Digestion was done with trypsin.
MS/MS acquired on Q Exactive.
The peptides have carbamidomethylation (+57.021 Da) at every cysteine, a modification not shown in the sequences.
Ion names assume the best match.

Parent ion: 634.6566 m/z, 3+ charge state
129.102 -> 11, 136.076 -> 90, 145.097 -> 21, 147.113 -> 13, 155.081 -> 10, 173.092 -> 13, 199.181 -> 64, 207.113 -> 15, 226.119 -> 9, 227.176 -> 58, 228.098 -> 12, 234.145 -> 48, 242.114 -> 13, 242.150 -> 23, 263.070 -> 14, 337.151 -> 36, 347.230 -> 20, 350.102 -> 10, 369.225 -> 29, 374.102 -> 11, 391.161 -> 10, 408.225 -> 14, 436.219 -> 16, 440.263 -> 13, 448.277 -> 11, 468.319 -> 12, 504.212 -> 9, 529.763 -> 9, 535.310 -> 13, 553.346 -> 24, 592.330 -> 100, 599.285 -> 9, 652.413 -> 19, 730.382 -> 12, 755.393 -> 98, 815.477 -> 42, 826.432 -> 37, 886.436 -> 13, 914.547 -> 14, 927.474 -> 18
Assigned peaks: y1 +K = 147.113, y2 +S = 234.145, y3 +I = 347.230, y4 +T = 448.277, y5 +S = 535.310, y6 +G = 592.330, y7 +Y = 755.393, y8 +A = 826.432, y9 +T = 927.474, b2 +LL = 227.176, b4 +LQ = 468.319, b6 +M(+15.99)D = 730.382, y1-H2O = 129.102, b8-H2O = 886.436, a2 = 199.181, internal AT-CO = 145.097, internal AT-H2O = 155.081, internal AT = 173.092, internal LQ = 242.150, internal M(+15.99)D = 263.070, internal M(+15.99)DS = 350.102, internal LQM(+15.99)D = 504.212, immonium Y = 136.076
Proposed peptides:
  LLLQM(+15.99)DSSATAYGSTISK | high, 99%
Mods: oxidation on M5 | Calculated mass: 1900.9452 Da | Mass error: +1.5 ppm | Share of listed intensity explained: 71% | Bond coverage: 12 of 17 | Order not shown by the fragments: L3-Q4, M5-D6, S7-A9